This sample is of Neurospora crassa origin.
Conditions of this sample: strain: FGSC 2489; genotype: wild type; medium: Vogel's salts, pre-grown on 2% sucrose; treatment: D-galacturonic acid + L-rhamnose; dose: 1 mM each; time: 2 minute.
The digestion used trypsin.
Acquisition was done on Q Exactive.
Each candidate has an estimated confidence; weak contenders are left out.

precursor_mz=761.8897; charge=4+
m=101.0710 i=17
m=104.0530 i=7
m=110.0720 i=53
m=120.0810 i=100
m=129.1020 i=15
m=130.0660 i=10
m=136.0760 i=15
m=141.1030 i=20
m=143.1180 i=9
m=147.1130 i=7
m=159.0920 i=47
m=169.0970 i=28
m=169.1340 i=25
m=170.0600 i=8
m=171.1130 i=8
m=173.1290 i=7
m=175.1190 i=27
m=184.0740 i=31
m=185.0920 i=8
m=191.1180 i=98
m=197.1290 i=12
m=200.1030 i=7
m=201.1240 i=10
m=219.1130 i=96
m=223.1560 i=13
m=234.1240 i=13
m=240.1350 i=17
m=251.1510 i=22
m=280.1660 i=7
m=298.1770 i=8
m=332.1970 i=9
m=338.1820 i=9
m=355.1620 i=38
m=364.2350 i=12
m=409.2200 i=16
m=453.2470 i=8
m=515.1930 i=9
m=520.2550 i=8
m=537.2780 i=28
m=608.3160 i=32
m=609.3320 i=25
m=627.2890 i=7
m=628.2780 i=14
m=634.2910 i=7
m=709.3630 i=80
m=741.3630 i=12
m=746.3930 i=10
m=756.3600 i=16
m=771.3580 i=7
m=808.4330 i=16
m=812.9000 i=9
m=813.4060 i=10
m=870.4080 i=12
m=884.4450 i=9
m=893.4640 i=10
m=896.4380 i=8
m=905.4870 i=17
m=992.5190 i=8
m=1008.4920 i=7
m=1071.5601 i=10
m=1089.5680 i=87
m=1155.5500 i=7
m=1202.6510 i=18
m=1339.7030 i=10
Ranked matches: {"AFLPAADC[Carbamidomethyl]LLEM[Oxidation]MILHLPSPVTAQAYR": "tentative", "AFLPAADC[Carbamidomethyl]LLEMM[Oxidation]ILHLPSPVTAQAYR": "tentative"}
Taxon: Neurospora crassa; Measured neutral mass: 3043.530 Da
Annotation for the leading candidate: y1 175.1190, y2 338.1820, y3 409.2200, y4 537.2780, y5 608.3160, y6 709.3630, y7 808.4330, y8 905.4870, y8++ 453.2470, y9 992.5190, y10 1089.5680, y11 1202.6510, y12 1339.7030, b2 219.1130, b3 332.1970, y4-NH3 520.2550, y10-H2O 1071.5601, a2 191.1180, int(PA-CO) 141.1030, int(PA) 169.0970, int(PV-CO) 169.1340, int(VT-CO) 173.1290, int(PS) 185.0920, int(PV) 197.1290, int(AQ) 200.1030, int(VT) 201.1240, int(LH-CO) 223.1560, int(PAA) 240.1350, int(LH) 251.1510, int(LPS-H2O) 280.1660, int(LPS) 298.1770, int(PAAD) 355.1620, int(ILH) 364.2350, int(PAADC[Carbamidomethyl]) 515.1930, int(PAADC[Carbamidomethyl]L) 628.2780, imm. Q 101.0710, imm. M 104.0530, imm. H 110.0720, imm. F 120.0810, imm. Y 136.0760